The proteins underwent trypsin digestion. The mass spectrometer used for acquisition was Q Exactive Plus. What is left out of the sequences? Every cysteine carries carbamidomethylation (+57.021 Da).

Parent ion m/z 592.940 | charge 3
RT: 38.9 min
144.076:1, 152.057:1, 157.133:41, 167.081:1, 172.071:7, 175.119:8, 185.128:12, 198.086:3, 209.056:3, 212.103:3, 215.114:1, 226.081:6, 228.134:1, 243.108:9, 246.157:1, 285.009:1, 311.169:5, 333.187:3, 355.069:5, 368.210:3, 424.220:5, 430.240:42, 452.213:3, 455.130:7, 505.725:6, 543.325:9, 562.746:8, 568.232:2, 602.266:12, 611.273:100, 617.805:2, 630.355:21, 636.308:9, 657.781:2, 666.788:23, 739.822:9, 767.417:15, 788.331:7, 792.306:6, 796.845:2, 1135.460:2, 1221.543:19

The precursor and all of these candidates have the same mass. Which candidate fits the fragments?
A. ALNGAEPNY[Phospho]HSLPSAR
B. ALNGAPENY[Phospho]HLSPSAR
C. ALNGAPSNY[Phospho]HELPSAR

Select A (ALNGAEPNY[Phospho]HSLPSAR).

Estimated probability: 0.99
Assigned peaks: 175.119 [y1] | 246.157 [y2] | 333.187 [y3] | 430.240 [y4] | 543.325 [y5] | 630.355 [y6] | 767.417 [y7] | 505.725 [y8^2] | 562.746 [y9^2] | 1221.543 [y10] | 611.273 [y10^2] | 739.822 [y13^2] | 796.845 [y14^2] | 185.128 [b2] | 602.266 [y10-H2O^2] | 666.788 [y11-H2O^2] | 788.331 [y14-NH3^2] | 157.133 [a2] | 144.076 [internal NG-CO] | 172.071 [internal NG] | 212.103 [internal PN] | 228.134 [internal LN] | 243.108 [internal NGA] | 455.130 [internal PNY[Phospho]] | 792.306 [internal PNY[Phospho]HSL]